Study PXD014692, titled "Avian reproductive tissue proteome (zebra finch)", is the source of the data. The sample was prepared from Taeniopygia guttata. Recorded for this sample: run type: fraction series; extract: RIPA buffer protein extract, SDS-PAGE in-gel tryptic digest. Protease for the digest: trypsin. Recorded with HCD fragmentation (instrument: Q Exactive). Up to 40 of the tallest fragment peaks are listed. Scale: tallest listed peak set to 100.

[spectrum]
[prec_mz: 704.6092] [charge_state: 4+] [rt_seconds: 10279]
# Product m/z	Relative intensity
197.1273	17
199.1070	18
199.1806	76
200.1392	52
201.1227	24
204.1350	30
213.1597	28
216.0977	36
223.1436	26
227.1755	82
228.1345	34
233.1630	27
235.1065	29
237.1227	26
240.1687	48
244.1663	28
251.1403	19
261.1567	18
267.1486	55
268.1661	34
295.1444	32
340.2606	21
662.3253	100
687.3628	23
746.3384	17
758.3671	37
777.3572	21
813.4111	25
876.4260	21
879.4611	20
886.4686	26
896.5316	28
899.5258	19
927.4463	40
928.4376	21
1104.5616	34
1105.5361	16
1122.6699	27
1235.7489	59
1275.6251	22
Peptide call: (+26)-QLVVLDEEHEGISPDELKDELPER
Confidence: 0.30
Observed mass: 2814.408 Da
Fragment ions:
  662.3253 y11-NH3 2+
  240.1687 a2
  758.3671 y6
  268.1661 b2
  886.4686 y7
  1275.6251 b11
  251.1403 b2-NH3
  746.3384 y19 3+